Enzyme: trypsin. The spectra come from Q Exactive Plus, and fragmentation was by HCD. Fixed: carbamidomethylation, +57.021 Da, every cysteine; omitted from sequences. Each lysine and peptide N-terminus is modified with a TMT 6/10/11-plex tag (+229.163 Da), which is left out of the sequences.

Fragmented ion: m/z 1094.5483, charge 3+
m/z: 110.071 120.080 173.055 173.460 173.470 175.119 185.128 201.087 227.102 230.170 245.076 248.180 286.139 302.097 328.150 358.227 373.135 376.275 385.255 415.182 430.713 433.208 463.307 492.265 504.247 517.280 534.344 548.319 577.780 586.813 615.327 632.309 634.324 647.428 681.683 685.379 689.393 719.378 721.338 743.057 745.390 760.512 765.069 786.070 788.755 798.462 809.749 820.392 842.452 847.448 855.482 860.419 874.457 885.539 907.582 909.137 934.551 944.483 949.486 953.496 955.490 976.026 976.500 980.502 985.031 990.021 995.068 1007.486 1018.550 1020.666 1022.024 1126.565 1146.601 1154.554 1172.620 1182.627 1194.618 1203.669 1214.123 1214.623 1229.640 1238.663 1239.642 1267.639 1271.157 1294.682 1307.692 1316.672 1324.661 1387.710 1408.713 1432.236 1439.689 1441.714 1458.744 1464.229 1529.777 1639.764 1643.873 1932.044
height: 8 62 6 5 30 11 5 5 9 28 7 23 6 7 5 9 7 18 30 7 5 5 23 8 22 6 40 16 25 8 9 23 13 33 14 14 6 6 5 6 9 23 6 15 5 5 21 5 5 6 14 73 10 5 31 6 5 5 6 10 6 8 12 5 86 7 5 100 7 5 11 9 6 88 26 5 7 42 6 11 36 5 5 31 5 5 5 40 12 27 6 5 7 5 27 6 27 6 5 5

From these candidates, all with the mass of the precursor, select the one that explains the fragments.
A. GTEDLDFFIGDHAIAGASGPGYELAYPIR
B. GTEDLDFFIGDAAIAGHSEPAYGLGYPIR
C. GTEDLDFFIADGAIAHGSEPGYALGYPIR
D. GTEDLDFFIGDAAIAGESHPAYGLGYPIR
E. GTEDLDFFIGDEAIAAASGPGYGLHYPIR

E, sequence GTEDLDFFIGDEAIAAASGPGYGLHYPIR. How many b and y ions does each candidate match? 13 for A, 13 for B, 11 for C, 12 for D and 25 for E.

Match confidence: 0.99
What each peak is:
110.071,H immonium
120.080,F immonium
173.055,internal GD
175.119,y1
185.128,internal AI
201.087,internal EA
230.170,cleaved tag
245.076,internal ED
286.139,internal IGD
302.097,internal GDE
373.135,internal GDEA
385.255,y3
415.182,internal IGDE
433.208,internal FIGD
517.280,b3
548.319,y4
586.813,y10++
615.327,y11++
632.309,b4
685.379,y5
745.390,b5
798.462,y6
855.482,y7
860.419,b6
1007.486,b7
1018.550,y8
1126.565,a8
1154.554,b8
1172.620,y10
1229.640,y11
1239.642,a9
1267.639,b9
1316.672,y12
1324.661,b10
1387.710,y13
1439.689,b11
1441.714,y14-NH3
1458.744,y14
1529.777,y15
1639.764,b13